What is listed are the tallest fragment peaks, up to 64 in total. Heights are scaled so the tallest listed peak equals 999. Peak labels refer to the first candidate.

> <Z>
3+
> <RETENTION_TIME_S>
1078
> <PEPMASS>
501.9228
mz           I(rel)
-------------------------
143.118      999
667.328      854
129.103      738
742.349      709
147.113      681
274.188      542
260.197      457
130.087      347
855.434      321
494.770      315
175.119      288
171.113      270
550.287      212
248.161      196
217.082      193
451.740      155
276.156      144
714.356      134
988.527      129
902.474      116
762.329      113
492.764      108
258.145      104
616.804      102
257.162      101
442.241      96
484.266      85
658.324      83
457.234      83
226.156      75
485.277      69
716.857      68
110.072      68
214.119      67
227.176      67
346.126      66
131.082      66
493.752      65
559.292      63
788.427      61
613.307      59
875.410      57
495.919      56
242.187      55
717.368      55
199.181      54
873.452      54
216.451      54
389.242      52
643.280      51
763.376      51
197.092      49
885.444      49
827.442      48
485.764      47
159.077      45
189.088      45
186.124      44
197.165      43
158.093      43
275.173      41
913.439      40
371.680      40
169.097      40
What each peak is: 143.118 is a2, 667.328 is y11++, 129.103 is y1-H2O, 147.113 is y1, 130.087 is y1-NH3, 494.770 is y8++, 171.113 is b2, 550.287 is y9-H2O++, 248.161 is y2, 217.082 is internal TD, 988.527 is y8, 258.145 is internal KE, 616.804 is y10++, 658.324 is y11-H2O++, 226.156 is internal PK, 716.857 is y12++, 346.126 is internal TDE, 559.292 is y9++, 495.919 is precursor-H2O+++, 763.376 is y6, 485.764 is y8-H2O++, 189.088 is internal TD-CO
Leading candidate: AVTDEPKEKEETK
Confidence: confident
Modifications: none | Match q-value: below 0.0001 | Protein: Uncharacterized protein (Esi_0474_0004, D7G2F4) | Species: Ectocarpus siliculosus | Neutral mass: 1502.747 Da | Stretches of unproven order: P6-K7, E8-E11

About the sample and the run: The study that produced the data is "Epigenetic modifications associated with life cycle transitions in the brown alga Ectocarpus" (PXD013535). Origin (species): Ectocarpus siliculosus. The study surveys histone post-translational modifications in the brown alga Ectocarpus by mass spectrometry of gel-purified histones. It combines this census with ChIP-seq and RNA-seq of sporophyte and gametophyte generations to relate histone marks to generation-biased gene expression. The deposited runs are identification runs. Experimental condition: strain: Ec32; material: histones from isolated nuclei; extract: acid-extracted histones, SDS-PAGE gel band, protease digest. enzyme=trypsin. Instrument: Q Exactive HF-X, HCD.